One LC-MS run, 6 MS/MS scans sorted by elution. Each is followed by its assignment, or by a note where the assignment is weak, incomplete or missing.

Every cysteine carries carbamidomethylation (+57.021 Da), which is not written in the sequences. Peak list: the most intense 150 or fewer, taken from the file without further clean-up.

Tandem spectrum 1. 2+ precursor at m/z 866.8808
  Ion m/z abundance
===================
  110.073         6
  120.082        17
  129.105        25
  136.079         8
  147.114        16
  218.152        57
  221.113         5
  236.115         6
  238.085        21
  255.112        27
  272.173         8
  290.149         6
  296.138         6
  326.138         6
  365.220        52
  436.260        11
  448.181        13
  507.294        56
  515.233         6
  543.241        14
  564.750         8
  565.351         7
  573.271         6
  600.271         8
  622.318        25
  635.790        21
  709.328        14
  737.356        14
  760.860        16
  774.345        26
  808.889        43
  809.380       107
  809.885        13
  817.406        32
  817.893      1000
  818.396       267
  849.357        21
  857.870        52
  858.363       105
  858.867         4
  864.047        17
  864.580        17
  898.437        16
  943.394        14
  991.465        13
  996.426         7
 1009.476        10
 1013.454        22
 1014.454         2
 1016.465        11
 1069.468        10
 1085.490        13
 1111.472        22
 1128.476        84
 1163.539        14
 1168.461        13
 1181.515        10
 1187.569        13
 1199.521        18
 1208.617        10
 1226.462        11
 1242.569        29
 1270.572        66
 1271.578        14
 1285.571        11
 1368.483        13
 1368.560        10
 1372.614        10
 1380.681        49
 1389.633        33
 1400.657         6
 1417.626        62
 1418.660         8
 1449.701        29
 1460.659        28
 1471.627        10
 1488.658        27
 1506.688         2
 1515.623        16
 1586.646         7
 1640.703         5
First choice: NAS[Phospho]ATSLRDDDAAFAK, 65% or NASATS[Phospho]LRDDDAAFAK, 20% or NASAT[Phospho]SLRDDDAAFAK, 15%
Too few site-determining ions to place the modification firmly.
Interpreted peaks for the leading candidate: 817.893 precursor-H3PO4²⁺, 818.396 precursor-H3PO4²⁺ isotope, 858.363 precursor-NH3²⁺, 1270.572 b13-H3PO4, 1417.626 b14-H3PO4, 218.152 y2, 507.294 y5, 365.220 y3, 857.870 precursor-H2O²⁺, 1380.681 y13, 1449.701 y14-H3PO4, 255.112 b3-H3PO4, 1488.658 b15-H3PO4, 774.345 y14²⁺, 129.105 y1-H2O, 622.318 y6, 1013.454 b10-H3PO4, 635.790 b13-H3PO4²⁺, 1199.521 b12-H3PO4, 120.082 immonium F, 147.114 y1, 898.437 b9-H3PO4, 1515.623 b14, 709.328 b14-H3PO4²⁺, 737.356 y7, 1271.578 b13-H3PO4 isotope, 991.465 y9-NH3, 1226.462 b11, 436.260 y4, 1368.560 b13, 1208.617 y11, 564.750 b11-H3PO4²⁺, 600.271 b12-H3PO4²⁺, 996.426 b9, 1586.646 b15, 290.149 internal-AAF, 858.867 precursor-NH3²⁺ isotope, 1014.454 b10-H3PO4 isotope

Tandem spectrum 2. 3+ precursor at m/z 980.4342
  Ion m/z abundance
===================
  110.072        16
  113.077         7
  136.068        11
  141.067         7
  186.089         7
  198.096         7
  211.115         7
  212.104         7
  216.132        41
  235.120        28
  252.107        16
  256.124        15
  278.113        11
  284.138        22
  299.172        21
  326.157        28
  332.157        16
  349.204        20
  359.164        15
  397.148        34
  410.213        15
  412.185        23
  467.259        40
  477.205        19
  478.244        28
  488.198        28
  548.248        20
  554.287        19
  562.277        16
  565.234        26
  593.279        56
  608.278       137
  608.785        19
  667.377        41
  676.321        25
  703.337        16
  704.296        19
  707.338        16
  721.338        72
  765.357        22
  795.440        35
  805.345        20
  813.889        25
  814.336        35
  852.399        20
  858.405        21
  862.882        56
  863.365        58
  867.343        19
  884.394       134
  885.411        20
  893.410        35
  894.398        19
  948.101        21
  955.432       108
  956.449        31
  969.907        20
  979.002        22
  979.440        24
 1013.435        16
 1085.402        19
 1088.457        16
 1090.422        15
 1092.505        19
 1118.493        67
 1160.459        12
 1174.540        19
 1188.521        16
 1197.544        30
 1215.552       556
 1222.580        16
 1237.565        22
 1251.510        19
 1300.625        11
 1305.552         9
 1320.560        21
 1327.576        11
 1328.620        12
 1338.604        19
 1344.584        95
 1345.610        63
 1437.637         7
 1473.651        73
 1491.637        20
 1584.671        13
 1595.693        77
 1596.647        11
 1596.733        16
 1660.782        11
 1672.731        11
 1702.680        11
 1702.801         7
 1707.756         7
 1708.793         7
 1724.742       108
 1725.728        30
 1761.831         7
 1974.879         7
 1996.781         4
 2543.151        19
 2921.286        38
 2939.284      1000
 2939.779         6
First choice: SKT[Phospho]PASLQSQETQEEPYAYQDETTK, 95%
Mods: phosphorylation on T3 | Molecular formula: C121H188N31O52P | Calculated mass: 2938.2757 Da | Precursor error: +1.7 ppm | Matched intensity: 73% | Order not fixed by the main ion series: S1-K2, P4-A5, S6-L7, S9-E11, T23-K25
Interpreted peaks: 2939.284 precursor, 1215.552 y10, 608.278 y10²⁺, 884.394 y7, 955.432 y8, 1724.742 b15, 1344.584 y11, 1595.693 b14, 1473.651 y12, 721.338 y6, 1118.493 y9, 593.279 y5, 862.882 b15²⁺, 216.132 b2, 667.377 b7-H3PO4, 467.259 b5-H3PO4, 893.410 b8, 795.440 b8-H3PO4, 397.148 b3, 1197.544 y10-H2O, 488.198 internal-ETQE, 478.244 y4, 565.234 b5, 813.889 b15-H3PO4²⁺, 765.357 b7, 1237.565 b11, 299.172 b3-H3PO4, 1320.560 b12-H2O, 349.204 y3, 554.287 b6-H3PO4, 608.785 y10²⁺ isotope, 704.296 y6-NH3, 1338.604 b12, 2543.151 y22, 703.337 y6-H2O, 1584.671 y13-NH3, 1327.576 y11-NH3

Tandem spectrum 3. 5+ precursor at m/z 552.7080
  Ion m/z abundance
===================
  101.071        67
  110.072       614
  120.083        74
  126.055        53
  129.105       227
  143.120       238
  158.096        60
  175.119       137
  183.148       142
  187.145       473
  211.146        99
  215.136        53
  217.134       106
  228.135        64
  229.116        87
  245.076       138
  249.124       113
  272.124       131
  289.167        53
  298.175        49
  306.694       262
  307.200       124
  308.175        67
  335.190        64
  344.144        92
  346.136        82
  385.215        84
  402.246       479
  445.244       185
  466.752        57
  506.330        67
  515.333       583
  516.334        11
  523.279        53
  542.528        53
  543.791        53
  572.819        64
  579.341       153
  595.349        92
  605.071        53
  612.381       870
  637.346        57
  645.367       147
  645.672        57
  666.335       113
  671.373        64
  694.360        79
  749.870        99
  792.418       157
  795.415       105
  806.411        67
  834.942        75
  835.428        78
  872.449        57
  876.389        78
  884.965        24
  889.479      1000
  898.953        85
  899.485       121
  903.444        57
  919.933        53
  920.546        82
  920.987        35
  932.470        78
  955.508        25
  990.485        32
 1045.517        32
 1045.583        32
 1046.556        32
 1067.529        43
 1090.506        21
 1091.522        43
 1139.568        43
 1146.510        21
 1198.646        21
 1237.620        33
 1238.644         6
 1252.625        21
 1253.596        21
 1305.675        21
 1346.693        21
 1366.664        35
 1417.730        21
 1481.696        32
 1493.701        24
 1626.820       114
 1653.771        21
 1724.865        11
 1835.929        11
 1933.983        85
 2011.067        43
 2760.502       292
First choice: TLKDEVASMDRRPLLDLGHPLLNR, 90%
Mods: none | Molecular formula: C119H203N37O36S | Calculated mass: 2758.4912 Da | Precursor error: +4.5 ppm | Matched intensity: 37% | Order not fixed by the main ion series: T1-L2, K3-D10, R11-D16, L17-G18
Interpreted peaks: 612.381 y5, 110.072 immonium H, 515.333 y4, 402.246 y3, 187.145 a2, 306.694 y5²⁺, 175.119 y1, 344.144 internal-DEV, 595.349 y5-NH3, 385.215 y3-NH3, 215.136 b2, 289.167 y2, 2011.067 b18, 920.987 b16²⁺, 1090.506 b10, 516.334 y4 isotope

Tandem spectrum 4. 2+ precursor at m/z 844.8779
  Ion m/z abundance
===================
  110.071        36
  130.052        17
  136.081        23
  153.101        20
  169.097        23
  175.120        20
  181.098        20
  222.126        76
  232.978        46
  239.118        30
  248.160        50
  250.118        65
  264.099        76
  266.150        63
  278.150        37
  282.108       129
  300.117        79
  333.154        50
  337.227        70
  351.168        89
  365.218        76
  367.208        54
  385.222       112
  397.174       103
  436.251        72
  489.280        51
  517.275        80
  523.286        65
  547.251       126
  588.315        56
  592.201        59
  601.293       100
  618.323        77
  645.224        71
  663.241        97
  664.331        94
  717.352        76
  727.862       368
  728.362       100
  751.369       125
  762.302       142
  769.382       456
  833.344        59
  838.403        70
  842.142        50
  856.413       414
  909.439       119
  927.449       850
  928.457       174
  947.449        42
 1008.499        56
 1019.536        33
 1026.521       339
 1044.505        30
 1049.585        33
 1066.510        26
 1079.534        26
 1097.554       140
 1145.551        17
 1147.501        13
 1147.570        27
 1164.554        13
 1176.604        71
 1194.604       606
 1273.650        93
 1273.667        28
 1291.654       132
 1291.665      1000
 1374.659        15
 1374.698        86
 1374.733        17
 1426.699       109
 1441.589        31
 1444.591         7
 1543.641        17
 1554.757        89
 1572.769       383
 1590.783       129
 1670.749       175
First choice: [Acetyl]-SST[Phospho]PPAVASPASEHTK, 80% or [Acetyl]-SS[Phospho]TPPAVASPASEHTK, 10% or [Acetyl]-S[Phospho]STPPAVASPASEHTK, 5%
Too few site-determining ions to place the modification firmly.
Interpreted peaks for the leading candidate: 1291.665 y13, 927.449 y9, 1194.604 y12, 769.382 y7, 856.413 y8, 1026.521 y10, 928.457 y9 isotope, 762.302 b7, 1097.554 y11, 751.369 y7-H2O, 909.439 y9-H2O, 385.222 y3, 397.174 b4-H3PO4, 601.293 y5, 663.241 b6, 664.331 b7-H3PO4, 1273.650 y13-H2O, 1374.698 y14-H3PO4, 300.117 b3-H3PO4, 365.218 internal-PPAV, 436.251 internal-PPAVA, 645.224 b6-H2O, 1176.604 y12-H2O, 838.403 y8-H2O, 523.286 internal-PPAVAS, 266.150 internal-PPA, 833.344 b8, 592.201 b5, 1008.499 y10-H2O, 367.208 y3-H2O, 248.160 y2, 110.071 immonium H, 1441.589 b14, 1079.534 y11-H2O, 169.097 internal-PA, 130.052 b1

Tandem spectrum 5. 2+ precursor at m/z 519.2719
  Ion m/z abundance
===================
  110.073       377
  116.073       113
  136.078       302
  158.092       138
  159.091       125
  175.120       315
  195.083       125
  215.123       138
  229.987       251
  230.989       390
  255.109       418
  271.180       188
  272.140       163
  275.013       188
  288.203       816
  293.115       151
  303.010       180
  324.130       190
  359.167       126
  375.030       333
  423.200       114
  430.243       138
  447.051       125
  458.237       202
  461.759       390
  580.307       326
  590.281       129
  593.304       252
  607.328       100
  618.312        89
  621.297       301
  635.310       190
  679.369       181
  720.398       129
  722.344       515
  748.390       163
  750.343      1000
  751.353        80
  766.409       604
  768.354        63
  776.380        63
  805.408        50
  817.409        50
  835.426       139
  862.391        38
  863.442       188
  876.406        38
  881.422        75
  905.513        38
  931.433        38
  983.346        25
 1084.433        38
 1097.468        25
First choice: DRSVYELR, 99%
Mods: none | Molecular formula: C44H72N14O15 | Calculated mass: 1036.5302 Da | Precursor error: -0.9 ppm | Matched intensity: 65% | Order not fixed by the main ion series: none
Interpreted peaks: 750.343 b6, 288.203 y2, 766.409 y6, 722.344 a6, 255.109 b2-NH3, 461.759 y7²⁺, 580.307 y4, 175.120 y1, 136.078 immonium Y, 621.297 b5, 593.304 a5, 458.237 b4, 271.180 y2-NH3, 863.442 b7, 679.369 y5, 272.140 b2, 748.390 y6-H2O, 293.115 internal-YE, 835.426 a7, 158.092 y1-NH3, 430.243 a4, 359.167 b3, 751.353 b6 isotope

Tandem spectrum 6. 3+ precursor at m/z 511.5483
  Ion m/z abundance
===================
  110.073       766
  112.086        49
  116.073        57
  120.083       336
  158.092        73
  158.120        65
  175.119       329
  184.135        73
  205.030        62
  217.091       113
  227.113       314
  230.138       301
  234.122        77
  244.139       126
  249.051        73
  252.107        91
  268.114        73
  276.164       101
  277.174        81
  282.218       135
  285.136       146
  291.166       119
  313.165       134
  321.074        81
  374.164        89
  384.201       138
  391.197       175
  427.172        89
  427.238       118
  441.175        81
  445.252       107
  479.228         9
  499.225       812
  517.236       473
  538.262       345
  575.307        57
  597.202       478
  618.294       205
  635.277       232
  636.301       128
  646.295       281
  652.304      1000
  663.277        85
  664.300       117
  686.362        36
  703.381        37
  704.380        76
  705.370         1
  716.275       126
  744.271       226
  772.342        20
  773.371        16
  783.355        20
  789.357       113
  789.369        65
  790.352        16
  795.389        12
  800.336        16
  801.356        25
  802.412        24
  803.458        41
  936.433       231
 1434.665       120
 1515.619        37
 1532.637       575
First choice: SRS[Phospho]ADFHNFSER, 99%
Mods: phosphorylation on S3 | Molecular formula: C61H90N21O24P | Calculated mass: 1531.6205 Da | Precursor error: +1.7 ppm | Matched intensity: 73% | Order not fixed by the main ion series: S1-R2, S3-D5, S10-E11
Interpreted peaks: 652.304 y5, 499.225 b5-H3PO4, 110.073 immonium H, 1532.637 precursor, 597.202 b5, 517.236 y8-H2O²⁺, 538.262 y4, 120.083 immonium F, 175.119 y1, 227.113 b2-NH3, 646.295 b6-H3PO4, 635.277 y5-NH3, 936.433 y7, 744.271 b6, 391.197 y3, 285.136 internal-FH, 384.201 b4-H3PO4, 313.165 b3-H3PO4, 244.139 b2, 716.275 a6, 252.107 internal-HN, 374.164 y3-NH3, 441.175 b7²⁺, 158.092 y1-NH3, 789.369 y6, 112.086 immonium R-NH3, 772.342 y6-NH3, 783.355 b7-H3PO4

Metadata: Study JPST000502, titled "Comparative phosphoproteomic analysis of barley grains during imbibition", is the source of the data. The study asks how after-ripening, which reduces grain dormancy, changes phosphosignaling in barley embryos during water imbibition. Freshly harvested and after-ripened half-grains were imbibed for 0, 1, 3 and 10 h, and the phosphoproteomes of the dissected embryos were compared. Conditions of this sample: organism: Hordeum vulgare; strain: Golden Promise; material: embryo; extract: phosphopeptide enrichment (HAMMOC, titania). enzyme=trypsin. The measurements were made on TripleTOF 5600.